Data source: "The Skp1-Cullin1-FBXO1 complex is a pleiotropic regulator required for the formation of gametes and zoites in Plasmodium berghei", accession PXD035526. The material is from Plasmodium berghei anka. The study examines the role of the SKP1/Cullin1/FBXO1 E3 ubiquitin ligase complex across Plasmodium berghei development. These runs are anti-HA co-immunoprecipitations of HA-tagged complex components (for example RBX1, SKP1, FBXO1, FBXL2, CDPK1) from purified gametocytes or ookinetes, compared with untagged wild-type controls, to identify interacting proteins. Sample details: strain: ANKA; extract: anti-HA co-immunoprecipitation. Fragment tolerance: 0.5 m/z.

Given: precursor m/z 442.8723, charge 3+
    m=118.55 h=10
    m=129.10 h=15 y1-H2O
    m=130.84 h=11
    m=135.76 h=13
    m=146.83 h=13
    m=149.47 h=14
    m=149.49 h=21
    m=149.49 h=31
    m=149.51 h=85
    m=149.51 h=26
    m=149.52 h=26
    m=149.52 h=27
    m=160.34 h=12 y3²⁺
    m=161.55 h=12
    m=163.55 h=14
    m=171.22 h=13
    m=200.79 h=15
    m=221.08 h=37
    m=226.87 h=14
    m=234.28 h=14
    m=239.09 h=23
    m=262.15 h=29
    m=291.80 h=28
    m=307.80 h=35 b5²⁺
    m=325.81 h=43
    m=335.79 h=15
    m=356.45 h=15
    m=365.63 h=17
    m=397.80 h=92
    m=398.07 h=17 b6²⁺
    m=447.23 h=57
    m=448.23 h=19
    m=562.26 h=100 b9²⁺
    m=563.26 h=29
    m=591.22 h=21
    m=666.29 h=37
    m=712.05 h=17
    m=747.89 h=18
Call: Q(deam)IKNET(ph)VNN(deam)GK
Conf.: weak
Could also be: Q(deam)IKNET(ph)VN(deam)NGK [very weak]; Q(deam)IKN(deam)ET(ph)VNNGK [very weak]
Positional isomers that this scan does not fully resolve.
Measured neutral mass: 1325.595 Da